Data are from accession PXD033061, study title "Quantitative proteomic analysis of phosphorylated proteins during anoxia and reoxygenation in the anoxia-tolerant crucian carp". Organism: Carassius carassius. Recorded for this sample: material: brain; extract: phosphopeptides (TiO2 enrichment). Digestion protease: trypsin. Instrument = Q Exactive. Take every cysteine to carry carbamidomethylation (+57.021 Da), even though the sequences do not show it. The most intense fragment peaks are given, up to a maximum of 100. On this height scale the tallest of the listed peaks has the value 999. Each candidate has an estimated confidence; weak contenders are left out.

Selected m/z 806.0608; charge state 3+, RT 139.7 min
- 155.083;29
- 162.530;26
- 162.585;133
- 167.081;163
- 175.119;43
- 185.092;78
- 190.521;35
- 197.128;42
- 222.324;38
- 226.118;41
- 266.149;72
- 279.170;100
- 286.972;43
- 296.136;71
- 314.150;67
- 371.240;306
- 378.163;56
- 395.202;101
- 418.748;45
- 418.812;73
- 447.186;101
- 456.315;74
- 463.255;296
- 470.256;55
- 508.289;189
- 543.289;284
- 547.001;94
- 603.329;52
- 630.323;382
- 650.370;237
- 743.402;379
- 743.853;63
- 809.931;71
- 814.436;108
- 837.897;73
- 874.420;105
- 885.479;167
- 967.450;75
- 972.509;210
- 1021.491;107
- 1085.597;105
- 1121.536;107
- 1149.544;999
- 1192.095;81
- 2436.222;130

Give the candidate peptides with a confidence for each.
1. SHAVLPS[Phospho]PEGFELSAALSGDPVR - good, 90%

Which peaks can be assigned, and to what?
630.323 -> y6, 743.402 -> y7, 371.240 -> y3, 543.289 -> y5, 972.509 -> y10, 508.289 -> b5, 885.479 -> y9, 814.436 -> y8, 1121.536 -> b22++, 1085.597 -> y11, 395.202 -> b4, 296.136 -> b3, 175.119 -> y1, 197.128 -> internal PV

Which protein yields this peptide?
Neurofilament medium polypeptide-like (LOC113097018, A0A6P6PBU3, Carassius auratus), residues 106 to 128.